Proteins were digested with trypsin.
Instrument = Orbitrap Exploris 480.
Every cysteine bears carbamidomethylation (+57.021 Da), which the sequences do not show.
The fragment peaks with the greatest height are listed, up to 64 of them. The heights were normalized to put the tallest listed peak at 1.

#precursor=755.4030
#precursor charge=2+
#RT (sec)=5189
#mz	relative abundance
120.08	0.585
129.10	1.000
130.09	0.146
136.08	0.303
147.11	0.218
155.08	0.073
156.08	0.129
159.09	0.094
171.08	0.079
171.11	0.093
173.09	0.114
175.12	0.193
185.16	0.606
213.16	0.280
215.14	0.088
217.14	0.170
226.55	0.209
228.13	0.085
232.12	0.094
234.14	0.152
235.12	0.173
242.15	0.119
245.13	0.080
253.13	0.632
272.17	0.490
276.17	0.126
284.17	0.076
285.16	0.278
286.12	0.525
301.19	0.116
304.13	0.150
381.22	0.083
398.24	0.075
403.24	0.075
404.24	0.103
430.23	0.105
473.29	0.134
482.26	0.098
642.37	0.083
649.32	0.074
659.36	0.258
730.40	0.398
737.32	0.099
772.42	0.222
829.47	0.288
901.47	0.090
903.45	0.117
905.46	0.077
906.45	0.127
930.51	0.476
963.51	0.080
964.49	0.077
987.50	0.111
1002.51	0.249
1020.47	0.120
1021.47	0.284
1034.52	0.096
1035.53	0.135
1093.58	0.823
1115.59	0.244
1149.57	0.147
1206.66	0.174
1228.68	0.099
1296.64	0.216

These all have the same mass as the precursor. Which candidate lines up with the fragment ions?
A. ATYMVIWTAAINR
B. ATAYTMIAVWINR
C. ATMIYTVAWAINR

Best fit: C
Count the b and y ions that match: 3 for A, 2 for B and 10 for C.

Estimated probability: 90%
Labelled peaks:
- 136.08: imm. Y
- 155.08: b2-H2O
- 159.09: imm. W
- 173.09: b2
- 175.12: y1
- 286.12: b3-H2O
- 304.13: b3
- 473.29: y4
- 659.36: y5
- 730.40: y6
- 829.47: y7
- 930.51: y8
- 1093.58: y9
- 1206.66: y10